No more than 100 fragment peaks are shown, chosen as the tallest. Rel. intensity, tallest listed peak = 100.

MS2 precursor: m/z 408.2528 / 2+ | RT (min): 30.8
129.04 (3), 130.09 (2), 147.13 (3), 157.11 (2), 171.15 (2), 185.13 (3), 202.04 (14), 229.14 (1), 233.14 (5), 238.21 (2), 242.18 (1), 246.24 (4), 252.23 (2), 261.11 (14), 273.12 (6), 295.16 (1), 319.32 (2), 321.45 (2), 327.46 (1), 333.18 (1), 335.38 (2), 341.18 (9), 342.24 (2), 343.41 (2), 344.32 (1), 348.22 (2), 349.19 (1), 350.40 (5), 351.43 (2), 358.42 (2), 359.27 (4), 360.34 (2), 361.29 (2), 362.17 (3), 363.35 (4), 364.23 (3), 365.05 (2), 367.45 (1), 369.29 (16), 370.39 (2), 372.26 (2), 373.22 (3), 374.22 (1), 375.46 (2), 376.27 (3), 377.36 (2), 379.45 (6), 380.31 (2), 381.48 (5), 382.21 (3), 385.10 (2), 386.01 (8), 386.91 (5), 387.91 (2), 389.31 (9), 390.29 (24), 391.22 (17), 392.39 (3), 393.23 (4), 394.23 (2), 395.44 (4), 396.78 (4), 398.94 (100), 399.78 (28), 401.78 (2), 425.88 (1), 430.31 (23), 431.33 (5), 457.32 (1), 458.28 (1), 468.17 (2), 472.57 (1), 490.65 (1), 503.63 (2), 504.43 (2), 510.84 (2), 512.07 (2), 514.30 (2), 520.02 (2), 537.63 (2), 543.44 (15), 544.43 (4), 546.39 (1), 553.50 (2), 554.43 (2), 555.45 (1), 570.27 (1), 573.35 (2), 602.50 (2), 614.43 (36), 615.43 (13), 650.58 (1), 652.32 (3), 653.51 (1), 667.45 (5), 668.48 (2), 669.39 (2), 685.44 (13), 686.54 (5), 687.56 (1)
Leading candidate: SNAIAIVK 99%
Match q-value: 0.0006 | From protein: Bifunctional purine biosynthesis protein PurH (purH, Q18CW0) | Location: 412-419 | Organism: Clostridioides difficile | Order not shown by the fragments: S1-N2
Fragment ions: precursor-H2O++ at 398.94; y6 at 614.43; y4 at 430.31; y5 at 543.44; b2 at 202.04; y6 iso1 at 615.43; y3-H2O at 341.18; b3 at 273.12; y4 iso1 at 431.33; y3 at 359.27; y5 iso1 at 544.43; y2 at 246.24; b2-NH3 at 185.13; y1 at 147.13

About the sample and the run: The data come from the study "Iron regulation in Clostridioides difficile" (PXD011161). Biological source: Clostridioides difficile 050-P50-2011. Sample details: material: cells (cytoplasmic proteome); genotype: wild type; treatment: low iron; dose: 0.2 µM iron; time: exponential growth phase; medium: Clostridium difficile minimal medium (CDMM). The digesting enzyme was trypsin. Spectra were recorded on LTQ Orbitrap Elite using CID fragmentation. Fragment masses are of low resolution, good to about 0.5 m/z.